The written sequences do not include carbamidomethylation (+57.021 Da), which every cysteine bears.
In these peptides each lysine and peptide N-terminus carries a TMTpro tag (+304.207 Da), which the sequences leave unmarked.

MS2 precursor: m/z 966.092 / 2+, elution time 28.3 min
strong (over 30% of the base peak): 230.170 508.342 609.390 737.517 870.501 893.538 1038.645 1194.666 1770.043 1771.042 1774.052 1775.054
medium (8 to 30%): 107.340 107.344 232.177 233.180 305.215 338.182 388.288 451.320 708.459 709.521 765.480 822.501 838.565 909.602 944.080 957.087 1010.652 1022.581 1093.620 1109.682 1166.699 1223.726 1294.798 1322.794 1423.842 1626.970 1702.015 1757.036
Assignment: KTAEAGGVTGK - 99%
PTMs: only the fixed ones
Molecular formula: C66[13C]21H150N16[15N]6O25
Monoisotopic mass: 1930.1669 Da
Matched intensity: 53%
Bond coverage: 10 of 10
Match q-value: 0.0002
Organism: Homo sapiens
Measured neutral mass: 1930.169 Da
Assigned peaks: 737.52 = b1, 609.39 = y3, 1038.65 = b4, 508.34 = y2, 893.54 = y7, 1194.67 = y10, 1322.79 = b8, 822.50 = y6, 1109.68 = b5, 305.22 = tag ion, 451.32 = y1, 909.60 = b3, 957.09 = precursor-H2O++, 1223.73 = b7, 838.57 = b2, 1093.62 = y9, 1423.84 = b9, 1166.70 = b6, 765.48 = y5, 1022.58 = y8, 1294.80 = a8, 709.52 = a1, 1010.65 = a4, 708.46 = y4

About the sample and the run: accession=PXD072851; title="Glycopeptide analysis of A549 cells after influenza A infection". Host proteins cross-linked to influenza A haemagglutinin were knocked down by siRNA in A549 cells, and the effect on the host proteome and on haemagglutinin glycosylation after infection was measured. Full proteome and glycopeptide-enriched samples were TMT-labelled, pooled and pre-fractionated before LC-MS/MS; these runs are full-proteome fractions of one TMT set. Recorded for this sample: organism: Homo sapiens; influenza A virus; strain: A549; material: cells; fraction: F13. Digestion enzyme: trypsin. The peptide ions were fragmented by HCD.